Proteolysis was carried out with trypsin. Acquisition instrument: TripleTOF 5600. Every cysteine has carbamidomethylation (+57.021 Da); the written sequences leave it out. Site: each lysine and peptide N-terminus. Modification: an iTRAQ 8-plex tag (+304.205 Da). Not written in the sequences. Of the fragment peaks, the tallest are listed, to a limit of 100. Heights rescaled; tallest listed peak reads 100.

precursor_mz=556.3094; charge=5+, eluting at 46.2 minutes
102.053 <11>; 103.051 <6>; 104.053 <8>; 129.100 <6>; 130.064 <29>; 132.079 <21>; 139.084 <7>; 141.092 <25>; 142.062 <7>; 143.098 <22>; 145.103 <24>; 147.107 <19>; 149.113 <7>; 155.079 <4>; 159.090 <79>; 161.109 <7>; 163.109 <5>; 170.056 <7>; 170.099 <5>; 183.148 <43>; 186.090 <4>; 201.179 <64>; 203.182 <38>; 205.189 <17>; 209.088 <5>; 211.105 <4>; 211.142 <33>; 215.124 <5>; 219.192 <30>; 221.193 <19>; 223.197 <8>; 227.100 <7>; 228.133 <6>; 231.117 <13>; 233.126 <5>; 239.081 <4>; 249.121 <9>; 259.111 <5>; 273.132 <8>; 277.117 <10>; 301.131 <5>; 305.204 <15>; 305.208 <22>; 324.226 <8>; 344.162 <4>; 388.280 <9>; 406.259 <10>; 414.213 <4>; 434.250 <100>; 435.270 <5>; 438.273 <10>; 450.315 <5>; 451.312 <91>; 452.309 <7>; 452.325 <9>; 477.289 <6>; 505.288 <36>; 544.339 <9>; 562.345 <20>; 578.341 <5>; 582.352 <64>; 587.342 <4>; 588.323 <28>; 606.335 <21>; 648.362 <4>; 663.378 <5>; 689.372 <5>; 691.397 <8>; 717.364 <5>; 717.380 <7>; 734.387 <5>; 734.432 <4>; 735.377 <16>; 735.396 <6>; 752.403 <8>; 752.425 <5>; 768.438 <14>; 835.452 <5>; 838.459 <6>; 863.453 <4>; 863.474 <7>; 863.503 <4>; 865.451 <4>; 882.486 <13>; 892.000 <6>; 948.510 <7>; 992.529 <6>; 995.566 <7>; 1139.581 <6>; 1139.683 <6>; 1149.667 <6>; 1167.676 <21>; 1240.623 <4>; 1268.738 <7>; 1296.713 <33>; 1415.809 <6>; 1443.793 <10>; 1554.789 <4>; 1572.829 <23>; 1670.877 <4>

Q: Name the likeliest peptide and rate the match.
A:
* EATEKEFEPLLNWMK 0.99

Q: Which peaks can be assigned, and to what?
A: 102.053 = imm(E); 104.053 = imm(M); 159.090 = imm(W); 183.148 = int. PL-CO; 211.142 = int. PL; 227.100 = int. EP; 228.133 = int. LN; 249.121 = int. EF-CO; 277.117 = int. EF; 324.226 = int. PLL; 406.259 = a1; 414.213 = int. LNW; 434.250 = b1; 451.312 = y1; 477.289 = a2; 505.288 = b2; 544.339 = int. EK-H2O; 562.345 = int. EK; 578.341 = a3; 582.352 = y2; 588.323 = b3-H2O; 606.335 = b3; 717.380 = b4-H2O; 734.432 = int. ATEK; 735.377 = b4; 768.438 = y3; 835.452 = b9^2+; 838.459 = int. EKEF; 865.451 = y4-NH3; 882.486 = y4; 892.000 = b10^2+; 948.510 = b11^2+; 995.566 = y5; 1139.683 = a5; 1149.667 = b5-H2O; 1167.676 = b5; 1296.713 = b6; 1443.793 = b7; 1554.789 = b8-H2O; 1572.829 = b8

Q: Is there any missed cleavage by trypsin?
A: Count: 1. Location: after K5.

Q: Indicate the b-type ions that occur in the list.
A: b1, b2, b3, b4, b5, b6, b7, b8, b9, b10 and b11.

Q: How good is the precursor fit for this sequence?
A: -4.7 ppm, based on a calculated m/z of 556.3120.

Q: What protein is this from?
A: Endoplasmin (Hsp90b1, P08113), residues 609 to 623.